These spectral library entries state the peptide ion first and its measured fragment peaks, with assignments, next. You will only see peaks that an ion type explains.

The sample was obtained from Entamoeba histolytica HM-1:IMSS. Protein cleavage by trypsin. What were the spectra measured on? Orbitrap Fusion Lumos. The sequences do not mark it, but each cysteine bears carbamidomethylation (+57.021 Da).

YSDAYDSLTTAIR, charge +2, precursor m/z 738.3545
159.076	6	int(DA-28)
173.128	10	int(SL-28)
175.119	20	y1
187.072	6	int(DA)
201.123	6	int(SL)
203.066	8	int(SD)
223.108	41	a2
233.092	8	b2-18
251.103	20	b2
274.103	17	int(SDA)
279.098	5	int(YD)
288.202	4	y2
348.119	29	b3-18
350.134	6	int(DAY)
359.240	7	y3
366.129	50	b3
409.172	12	a4
419.157	5	b4-18
437.167	18	b4
460.288	11	y4
561.335	34	y5
674.419	17	y6
761.450	65	y7
858.472	5	y8-18
876.477	100	y8
1021.531	4	y9-18
1039.541	77	y9
1110.577	33	y10
1225.605	43	y11
1294.627	4	y12-18
1312.639	25	y12
Confidence: 99%

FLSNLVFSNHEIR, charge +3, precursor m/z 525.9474
175.119	20	y1
233.165	84	a2
261.160	16	b2
288.202	14	y2
315.167	51	int(LSN)
417.247	8	y3
451.729	20	y7^2+
501.263	9	y8^2+
668.343	11	y5
755.380	39	y6
902.448	100	y7
1001.515	46	y8
1114.607	12	y9
Confidence: 99%

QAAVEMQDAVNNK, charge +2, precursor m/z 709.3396
147.113	100	y1
172.108	26	a2
182.092	18	b2-18
183.077	11	b2-17
200.103	41	b2
244.129	48	y2-17
253.129	15	b3-18
254.114	15	b3-17
261.156	15	y2
271.140	39	b3
300.155	10	int(AVE)
353.182	18	b4-17
375.136	10	int(MQD)
375.200	30	y3
474.271	14	y4
482.224	10	b5-17
545.304	23	y5
660.332	19	y6
700.334	23	prec-18^2+
788.393	16	y7
855.363	12	b8-18
919.429	44	y8
926.404	12	b9-18
1030.465	14	y9-18
1048.470	49	y9
1147.538	19	y10
1218.576	20	y11
Confidence: 99%

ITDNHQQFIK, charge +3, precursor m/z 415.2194
130.086	63	y1-17
147.113	100	y1
187.144	83	a2
197.129	23	b2-18
204.133	10	y3^2+
215.139	20	b2
260.197	19	y2
400.724	19	y6^2+
407.264	12	y3
449.233	10	y7-17^2+
457.747	21	y7^2+
515.260	17	y8^2+
549.278	12	b9^2+
557.272	18	y9-17^2+
565.783	51	y9^2+
646.361	9	y5-17
663.384	18	y5
800.440	15	y6
984.452	8	b8
Confidence: 99%

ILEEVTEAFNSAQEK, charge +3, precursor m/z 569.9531
199.181	65	a2
227.175	39	b2
258.145	14	y2-18
276.156	16	y2
356.219	14	b3
358.161	13	int(EEV)
372.175	25	int(LEE)
386.204	13	y3-18
387.186	17	y3-17
404.215	14	y3
471.246	15	int(LEEV)
475.252	30	y4
485.262	26	b4
562.283	60	y5
659.298	34	y6-17
667.367	11	b6-18
676.325	100	y6
806.365	14	y7-17
814.418	11	b7
823.393	48	y7
894.431	30	y8
Confidence: 99%

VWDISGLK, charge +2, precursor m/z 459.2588
129.102	16	y1-18
130.086	9	y1-17
147.113	20	y1
159.092	21	imm W
173.129	2	int(IS-28)
201.123	8	int(IS)
229.118	7	int(DI)
258.145	3	int(ISG)
258.160	37	a2
260.197	7	y2
286.155	12	b2
302.113	7	int(WD)
316.150	4	int(DIS)
317.218	16	y3
373.172	12	int(DISG)
401.182	4	b3
401.211	14	y7-17^2+
404.250	30	y4
517.334	24	y5
632.360	100	y6
800.430	3	y7-18
818.439	62	y7
Confidence: 99%